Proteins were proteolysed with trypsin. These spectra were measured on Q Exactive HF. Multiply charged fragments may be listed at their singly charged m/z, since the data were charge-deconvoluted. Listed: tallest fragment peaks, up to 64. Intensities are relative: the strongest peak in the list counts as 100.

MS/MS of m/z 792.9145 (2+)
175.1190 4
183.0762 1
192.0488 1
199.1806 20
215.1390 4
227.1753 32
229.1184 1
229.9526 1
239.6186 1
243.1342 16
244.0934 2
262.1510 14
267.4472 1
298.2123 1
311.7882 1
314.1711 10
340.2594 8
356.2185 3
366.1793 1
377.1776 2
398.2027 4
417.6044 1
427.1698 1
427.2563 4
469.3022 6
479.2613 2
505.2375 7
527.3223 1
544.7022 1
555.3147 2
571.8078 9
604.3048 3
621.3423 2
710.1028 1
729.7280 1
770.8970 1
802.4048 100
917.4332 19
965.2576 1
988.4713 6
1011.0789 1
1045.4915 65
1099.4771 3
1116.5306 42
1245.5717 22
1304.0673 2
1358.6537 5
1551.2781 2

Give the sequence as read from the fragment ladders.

The neutral mass of the precursor (m/z 792.9145, 2+) is 1583.814 Da.

y series from the C-terminal end, starting value H2O + H+ (19.018):
y1 175.1190: +156.1012 = R
y2 262.1510: +87.0320 = S
y3 377.1776: +115.0266 = D
y4 505.2375: +128.0599 = Q
y5 604.3048: +99.0673 = V
y7 802.4048: +198.1000 = a gap consistent with P + T
y8 917.4332: +115.0284 = D
y9 988.4713: +71.0381 = A
y10 1045.4915: +57.0202 = G
y11 1116.5306: +71.0391 = A
y12 1245.5717: +129.0411 = E
y13 1358.6537: +113.0820 = L/I
The last y ion falls 226.17 short of MH+, which corresponds to a gap consistent with L/I + L/I

b ions in order from the N-terminus, measured from a proton (1.007):
b2 227.1753: +226.1680 = a gap consistent with L/I + L/I
b3 340.2594: +113.0841 = L/I
b4 469.3022: +129.0428 = E

Partial sequence: (226.1680 Da)LEAGAD(198.1000 Da)VQDSR. Read L as L or I.

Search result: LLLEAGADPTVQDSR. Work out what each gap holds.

The gap of 226.1680 is LL, calculated 226.168.
The gap of 198.1000 is PT, calculated 198.100.
Calculated mass 1583.816 Da; observed 1583.814 Da.

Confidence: very high
Fragment annotation: [(802.4048, "y7+"), (1045.4915, "y10+"), (1116.5306, "y11+"), (227.1753, "b2+"), (1245.5717, "y12+"), (199.1806, "a2+"), (917.4332, "y8+"), (243.1342, "int LE"), (262.1510, "y2+"), (314.1711, "int LEA"), (340.2594, "b3+"), (505.2375, "y4+"), (988.4713, "y9+"), (469.3022, "b4+"), (1358.6537, "y13+"), (175.1190, "y1+"), (427.2563, "int LLEA"), (215.1390, "int LE-CO"), (356.2185, "int LLE"), (604.3048, "y5+"), (244.0934, "int QD"), (377.1776, "y3+")]